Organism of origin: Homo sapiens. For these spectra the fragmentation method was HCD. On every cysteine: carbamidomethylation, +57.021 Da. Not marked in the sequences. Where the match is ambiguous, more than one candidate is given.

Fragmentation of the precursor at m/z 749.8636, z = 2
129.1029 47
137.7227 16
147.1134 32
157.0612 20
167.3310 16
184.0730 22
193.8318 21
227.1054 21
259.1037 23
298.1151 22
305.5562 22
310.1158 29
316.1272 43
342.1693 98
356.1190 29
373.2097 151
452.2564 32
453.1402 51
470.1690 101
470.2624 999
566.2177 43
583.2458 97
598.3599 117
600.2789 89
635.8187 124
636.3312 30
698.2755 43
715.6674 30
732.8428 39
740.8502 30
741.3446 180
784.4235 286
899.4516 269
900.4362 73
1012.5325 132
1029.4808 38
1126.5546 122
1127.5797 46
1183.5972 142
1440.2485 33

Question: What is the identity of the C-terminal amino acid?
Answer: Lysine, i.e. K.

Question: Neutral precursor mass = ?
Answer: 1497.713 Da. Working: subtract the proton mass 1.00728 from the m/z, then multiply by 2.

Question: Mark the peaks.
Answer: 129.1029 = y1-H2O, 147.1134 = y1, 227.1054 = int(PE), 259.1037 = int(GNS), 298.1151 = b4-H2O, 316.1272 = b4, 356.1190 = b5-NH3, 373.2097 = y3, 452.2564 = y4-H2O, 470.1690 = b6-NH3, 470.2624 = y4, 583.2458 = b7-NH3, 598.3599 = y5, 600.2789 = b7, 635.8187 = y12(2+), 698.2755 = b8-NH3, 740.8502 = p-H2O(2+), 741.3446 = p-NH3(2+), 784.4235 = y7, 899.4516 = y8, 1012.5325 = y9, 1183.5972 = y11

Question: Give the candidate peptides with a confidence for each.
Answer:
#1 GGNSGNLDGEKPPEK, high

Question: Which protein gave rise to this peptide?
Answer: Ras-related protein Rab-27B (RAB27B, O00194), residues 200 to 214.